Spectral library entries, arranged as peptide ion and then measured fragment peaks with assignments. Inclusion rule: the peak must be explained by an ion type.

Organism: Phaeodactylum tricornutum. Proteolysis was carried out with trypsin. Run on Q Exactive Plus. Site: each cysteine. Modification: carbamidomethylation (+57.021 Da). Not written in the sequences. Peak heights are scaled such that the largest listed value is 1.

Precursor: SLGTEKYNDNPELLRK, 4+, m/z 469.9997
130.086,0.043 (y1-NH3)
131.081,0.060 (int(GT-CO))
136.076,0.192 (Y immonium)
141.066,0.048 (int(GT-H2O))
147.113,0.057 (y1)
159.076,0.053 (int(GT))
173.128,1.000 (a2)
183.113,0.014 (b2-H2O)
199.107,0.073 (int(PE-CO))
201.123,0.099 (b2)
227.102,0.095 (int(PE))
230.077,0.020 (int(ND))
240.134,0.084 (b3-H2O)
258.143,0.025 (b3)
278.113,0.015 (int(YN))
286.186,0.014 (y2-NH3)
303.214,0.029 (y2)
340.186,0.022 (int(PEL))
369.236,0.013 (y6-H2O(2+))
378.242,0.190 (y6(2+))
383.277,0.013 (int(LLR))
416.213,0.013 (int(GTEK))
416.297,0.086 (y3)
421.207,0.012 (int(EKY))
512.321,0.012 (int(ELLR))
521.232,0.020 (int(KYND))
529.381,0.245 (y4)
609.373,0.030 (int(PELLR))
631.335,0.014 (y10(2+))
640.412,0.043 (y5-H2O)
658.424,0.141 (y5)
737.468,0.014 (y6-H2O)
755.476,0.251 (y6)
852.497,0.016 (y7-NH3)
869.513,0.021 (y7)
Estimated probability: 99%

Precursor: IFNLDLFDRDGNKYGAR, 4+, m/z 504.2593
158.092,0.064 (y1-NH3)
175.118,0.269 (y1)
200.139,0.521 (int(NL-CO))
201.123,0.178 (int(LD-CO))
228.133,0.172 (int(NL))
229.116,0.084 (int(LD))
233.164,0.593 (a2)
234.123,0.053 (int(FN-CO))
261.159,0.165 (b2)
262.118,0.343 (int(FN))
286.149,0.043 (y3-NH3)
303.176,0.269 (y3)
343.161,0.082 (int(NLD))
375.200,0.074 (b3)
383.202,0.049 (y7(2+))
449.211,0.038 (y4-NH3)
466.239,0.393 (y4)
471.238,0.038 (y12(3+))
510.252,0.063 (y9-NH3(2+))
518.765,0.376 (y9(2+))
567.769,0.043 (y10-NH3(2+))
576.278,0.141 (y10(2+))
640.805,0.044 (y11-H2O(2+))
641.301,0.138 (y11-NH3(2+))
649.813,0.538 (y11(2+))
697.349,0.079 (y12-H2O(2+))
697.845,0.154 (y12-NH3(2+))
706.353,0.820 (y12(2+))
754.866,0.073 (y13-H2O(2+))
755.358,0.223 (y13-NH3(2+))
763.868,1.000 (y13(2+))
765.391,0.203 (y7)
811.411,0.032 (y14-H2O(2+))
811.897,0.079 (y14-NH3(2+))
820.410,0.412 (y14(2+))
868.917,0.112 (y15-NH3(2+))
877.433,0.180 (y15(2+))
880.424,0.089 (y8)
1134.521,0.042 (y10-NH3)
Estimated probability: 99%

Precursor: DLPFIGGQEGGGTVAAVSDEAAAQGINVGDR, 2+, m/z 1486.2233
217.133,0.412 (int(PF-CO))
229.117,0.054 (b2)
245.128,0.679 (int(PF))
290.145,0.111 (y2)
326.172,0.402 (b3)
347.167,0.641 (y3)
356.192,0.062 (int(IGGQ))
358.211,0.297 (int(LPF))
372.151,0.053 (int(GGQE))
415.233,0.104 (int(PFIG))
445.244,0.137 (a4)
446.237,0.215 (y4)
473.239,0.427 (b4)
558.330,0.049 (a5)
560.278,0.790 (y5)
586.322,0.159 (b5)
600.312,0.164 (int(PFIGGQ))
673.358,0.119 (y6)
730.381,0.902 (y7)
841.414,0.126 (y8-NH3)
858.441,0.440 (y8)
929.481,0.575 (y9)
957.463,0.060 (b9)
1000.515,0.426 (y10)
1071.554,0.383 (y11)
1182.594,0.052 (y12-H2O)
1183.577,0.057 (y12-NH3)
1200.593,0.425 (y12)
1311.635,0.045 (b14-NH3)
1315.622,0.205 (y13)
1316.631,0.219 (y13 M+1)
1363.658,0.131 (y29-NH3(2+))
1402.655,0.914 (y14)
1403.655,1.000 (y14 M+1)
1501.724,0.400 (y15)
1502.722,0.524 (y15 M+1)
1555.746,0.043 (y16-NH3)
1572.763,0.489 (y16)
1573.771,0.593 (y16 M+1)
1643.806,0.589 (y17)
1644.803,0.896 (y17 M+1)
1742.872,0.150 (y18)
1843.937,0.043 (y19)
1900.921,0.124 (b20)
1901.938,0.264 (b20 M+1)
1940.927,0.105 (y21-NH3)
1957.963,0.088 (y21)
2015.002,0.318 (y22)
2127.025,0.051 (y23-NH3)
2144.046,0.048 (y23)
2386.132,0.161 (y26)
Estimated probability: 99%

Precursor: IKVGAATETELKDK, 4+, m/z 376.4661
129.102,1.000 (y1-H2O)
130.086,0.134 (y1-NH3)
147.112,0.161 (y1)
200.103,0.026 (int(GAA))
228.134,0.066 (int(VGA))
242.186,0.106 (b2)
244.129,0.057 (y2-H2O)
252.163,0.031 (y4(2+))
262.139,0.208 (y2)
299.171,0.031 (int(VGAA))
307.677,0.043 (y5-H2O(2+))
344.181,0.023 (int(TEL))
356.229,0.078 (int(KVGA))
357.214,0.025 (int(LKD))
358.205,0.028 (y6-H2O(2+))
367.206,0.057 (y6(2+))
372.224,0.053 (y3-H2O)
390.234,0.162 (y3)
422.724,0.132 (y7-H2O(2+))
469.312,0.048 (b5)
473.245,0.042 (y8-H2O(2+))
482.252,0.040 (y8(2+))
503.318,0.178 (y4)
508.766,0.031 (y9-H2O(2+))
544.285,0.024 (y10-H2O(2+))
614.350,0.040 (y5-H2O)
632.360,0.097 (y5)
733.407,0.223 (y6)
844.439,0.034 (y7-H2O)
862.448,0.068 (y7)
963.490,0.024 (y8)
Estimated probability: 99%